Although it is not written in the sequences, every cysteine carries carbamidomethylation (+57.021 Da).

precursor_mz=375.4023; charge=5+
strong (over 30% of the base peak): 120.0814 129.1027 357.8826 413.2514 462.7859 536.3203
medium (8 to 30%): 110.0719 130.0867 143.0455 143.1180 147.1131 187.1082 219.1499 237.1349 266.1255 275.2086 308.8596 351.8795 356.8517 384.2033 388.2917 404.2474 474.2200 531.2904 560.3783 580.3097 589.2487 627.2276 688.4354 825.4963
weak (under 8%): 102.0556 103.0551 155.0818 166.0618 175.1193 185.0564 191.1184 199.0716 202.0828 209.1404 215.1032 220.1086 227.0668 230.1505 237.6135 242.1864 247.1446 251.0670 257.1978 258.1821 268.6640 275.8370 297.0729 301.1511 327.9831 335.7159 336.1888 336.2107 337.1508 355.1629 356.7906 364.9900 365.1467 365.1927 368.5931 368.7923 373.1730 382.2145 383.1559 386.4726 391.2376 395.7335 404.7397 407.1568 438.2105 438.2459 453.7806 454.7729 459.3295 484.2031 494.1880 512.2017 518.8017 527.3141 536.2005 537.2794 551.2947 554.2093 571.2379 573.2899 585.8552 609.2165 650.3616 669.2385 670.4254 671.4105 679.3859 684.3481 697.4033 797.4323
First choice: NDTKEDVFVHQTAIKK
Match confidence: very strong
Next best: none close
Mods: none
Chemical formula: C82H133N23O27
Monoisotopic mass: 1871.9741 Da
Error: +0.5 ppm
Cleavages seen: 10 of 15
Residues whose order the peaks leave open: N1-D6
Ion assignments:
imm. E 102.0556
imm. H 110.0719
imm. F 120.0814
y1-H2O 129.1027
y1-NH3 130.0867
y1 147.1131
int(DV-CO) 187.1082
a2 202.0828
int(VH-CO) 209.1404
int(DV) 215.1032
int(VF-CO) 219.1499
y6+++ 230.1505
int(VH) 237.1349
int(IK) 242.1864
int(VF) 247.1446
y2-H2O 257.1978
y2-NH3 258.1821
int(HQ) 266.1255
y2 275.2086
y7+++ 275.8370
int(QTA) 301.1511
y8+++ 308.8596
y6-H2O++ 335.7159
y6-NH3++ 336.2107
int(KED-H2O) 355.1629
y9+++ 357.8826
int(VHQ) 365.1927
int(KED) 373.1730
int(FVH) 384.2033
y3 388.2917
y7-H2O++ 404.2474
y7-NH3++ 404.7397
y7++ 413.2514
int(HQTA) 438.2105
y8-H2O++ 453.7806
y4 459.3295
y8++ 462.7859
int(DTKE) 474.2200
y9-H2O++ 527.3141
y9++ 536.3203
y5 560.3783
b5-NH3 571.2379
y10++ 585.8552
y6-H2O 670.4254
y6-NH3 671.4105
y6 688.4354
y7 825.4963

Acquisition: The sample material stems from Homo sapiens. Recorded for this sample: material: bladder tissue; method: LC-MS/MS, Q Exactive HF. Enzymatic digestion was performed using trypsin. The fragmentation method was HCD.